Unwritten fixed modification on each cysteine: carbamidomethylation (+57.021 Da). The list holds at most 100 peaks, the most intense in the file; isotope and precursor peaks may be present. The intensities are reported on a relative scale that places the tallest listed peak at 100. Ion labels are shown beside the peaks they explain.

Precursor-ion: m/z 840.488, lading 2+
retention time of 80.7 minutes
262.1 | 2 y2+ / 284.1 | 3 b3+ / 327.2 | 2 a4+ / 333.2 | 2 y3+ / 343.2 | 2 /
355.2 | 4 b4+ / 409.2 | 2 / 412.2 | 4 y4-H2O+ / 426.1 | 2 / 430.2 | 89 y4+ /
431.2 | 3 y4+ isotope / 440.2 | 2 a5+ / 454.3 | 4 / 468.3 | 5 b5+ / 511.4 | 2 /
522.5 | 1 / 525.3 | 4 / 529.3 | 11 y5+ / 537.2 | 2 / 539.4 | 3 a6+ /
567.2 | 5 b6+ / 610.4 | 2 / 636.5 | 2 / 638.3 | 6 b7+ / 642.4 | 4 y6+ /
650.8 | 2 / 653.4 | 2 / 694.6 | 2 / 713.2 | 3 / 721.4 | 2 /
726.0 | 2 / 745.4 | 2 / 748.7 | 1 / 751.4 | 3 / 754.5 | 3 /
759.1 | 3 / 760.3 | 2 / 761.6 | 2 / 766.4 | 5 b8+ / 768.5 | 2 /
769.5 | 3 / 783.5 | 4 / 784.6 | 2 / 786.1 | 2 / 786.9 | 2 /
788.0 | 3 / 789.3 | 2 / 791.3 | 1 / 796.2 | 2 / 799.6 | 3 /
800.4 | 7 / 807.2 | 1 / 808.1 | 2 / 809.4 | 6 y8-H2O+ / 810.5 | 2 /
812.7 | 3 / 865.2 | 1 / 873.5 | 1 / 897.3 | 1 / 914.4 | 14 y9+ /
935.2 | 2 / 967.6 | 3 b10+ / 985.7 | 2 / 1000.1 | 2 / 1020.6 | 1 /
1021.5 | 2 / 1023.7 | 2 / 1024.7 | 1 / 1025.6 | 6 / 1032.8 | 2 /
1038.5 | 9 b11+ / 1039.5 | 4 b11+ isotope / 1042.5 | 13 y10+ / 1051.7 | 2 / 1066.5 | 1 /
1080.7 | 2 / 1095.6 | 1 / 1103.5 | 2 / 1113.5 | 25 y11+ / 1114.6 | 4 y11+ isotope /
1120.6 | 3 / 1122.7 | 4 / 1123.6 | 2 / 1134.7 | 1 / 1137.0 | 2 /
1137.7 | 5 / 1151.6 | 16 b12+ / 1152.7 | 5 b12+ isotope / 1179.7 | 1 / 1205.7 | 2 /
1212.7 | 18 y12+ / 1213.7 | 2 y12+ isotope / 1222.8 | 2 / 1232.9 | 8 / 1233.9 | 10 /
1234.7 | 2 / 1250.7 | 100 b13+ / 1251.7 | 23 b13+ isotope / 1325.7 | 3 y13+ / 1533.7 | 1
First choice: IGLAIVAQSNALVPADK (firm, 99%)
Mods: none
Intensity explained: 70%
From protein: Pyrimidine-nucleoside phosphorylase (deoA, Q601A4)
Residues: 146-162
Neutral mass: 1678.961 Da
Residues whose order the peaks leave open: I1-L3, S9-N10, D16-K17

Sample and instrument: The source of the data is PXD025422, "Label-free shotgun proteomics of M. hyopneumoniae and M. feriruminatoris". Organisms in this study: Mesomycoplasma hyopneumoniae 232 and Mycoplasma feriruminatoris. Protease: trypsin. Acquisition details: instrument LTQ Orbitrap Velos, fragmentation CID. Expect fragment mass errors of up to 0.5 m/z.